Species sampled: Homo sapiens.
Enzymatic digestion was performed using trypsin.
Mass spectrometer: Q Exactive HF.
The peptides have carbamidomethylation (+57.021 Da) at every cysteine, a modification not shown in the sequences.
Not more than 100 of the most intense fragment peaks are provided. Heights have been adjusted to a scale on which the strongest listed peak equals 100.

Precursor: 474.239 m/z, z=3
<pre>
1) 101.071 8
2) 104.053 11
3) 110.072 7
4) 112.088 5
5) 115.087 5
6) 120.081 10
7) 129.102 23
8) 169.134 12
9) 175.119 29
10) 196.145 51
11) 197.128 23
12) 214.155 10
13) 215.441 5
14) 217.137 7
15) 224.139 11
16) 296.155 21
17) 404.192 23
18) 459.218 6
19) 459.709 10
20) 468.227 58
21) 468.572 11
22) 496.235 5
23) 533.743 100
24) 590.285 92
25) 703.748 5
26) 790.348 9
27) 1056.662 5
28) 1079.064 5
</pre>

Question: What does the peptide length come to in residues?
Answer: 11 residues in total.

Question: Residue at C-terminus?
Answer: Arginine (R)

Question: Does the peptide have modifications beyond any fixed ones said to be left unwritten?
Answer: The answer is no.

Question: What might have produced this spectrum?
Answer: QLIMQSEMRER
Reliability: 0.99

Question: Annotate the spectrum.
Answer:
175.119 → y1
296.155 → y4++
404.192 → y6++
468.227 → y7++
533.743 → y8++
590.285 → y9++
790.348 → y6-NH3
459.218 → y7-H2O++
459.709 → y7-NH3++
224.139 → b2-H2O
101.071 → a1
214.155 → a2
104.053 → Imm-M
112.088 → Imm-R-NH3

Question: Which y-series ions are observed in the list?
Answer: y1, y4, y6, y7, y8 and y9.

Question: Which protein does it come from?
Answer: Plasminogen receptor (KT) (PLGRKT, Q9HBL7), residues 31 to 41.

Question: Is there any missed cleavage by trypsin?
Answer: The peptide has 1, after R9.